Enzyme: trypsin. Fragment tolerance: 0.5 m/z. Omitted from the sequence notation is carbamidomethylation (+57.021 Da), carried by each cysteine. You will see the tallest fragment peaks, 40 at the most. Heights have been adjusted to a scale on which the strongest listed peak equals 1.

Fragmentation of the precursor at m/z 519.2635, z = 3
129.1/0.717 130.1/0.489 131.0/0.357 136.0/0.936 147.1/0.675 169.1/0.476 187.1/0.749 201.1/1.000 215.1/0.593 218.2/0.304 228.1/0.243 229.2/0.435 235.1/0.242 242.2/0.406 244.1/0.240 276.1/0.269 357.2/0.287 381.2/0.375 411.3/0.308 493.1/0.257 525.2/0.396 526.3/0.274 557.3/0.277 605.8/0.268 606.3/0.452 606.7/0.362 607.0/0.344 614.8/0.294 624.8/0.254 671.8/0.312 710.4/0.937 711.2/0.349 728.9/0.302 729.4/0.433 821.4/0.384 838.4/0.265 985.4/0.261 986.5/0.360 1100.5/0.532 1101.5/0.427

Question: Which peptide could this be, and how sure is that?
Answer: VDLQDFQGKGSYAK
Match confidence: 0.99
Competing matches: none

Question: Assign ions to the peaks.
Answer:
  710.4 y7
  136.0 Imm-Y
  187.1 a2
  129.1 y1-H2O
  147.1 y1
  215.1 b2
  1100.5 y10
  1101.5 y10 13C
  525.2 y5
  381.2 y3
  711.2 y7 13C
  671.8 y12++
  218.2 y2
  728.9 y13++
  614.8 y11++
  605.8 y11-H2O++
  838.4 y8
  985.4 y9
  493.1 y9++
  235.1 y4++

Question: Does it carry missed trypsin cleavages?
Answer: Cleavage did not occur after K9; the total is 1.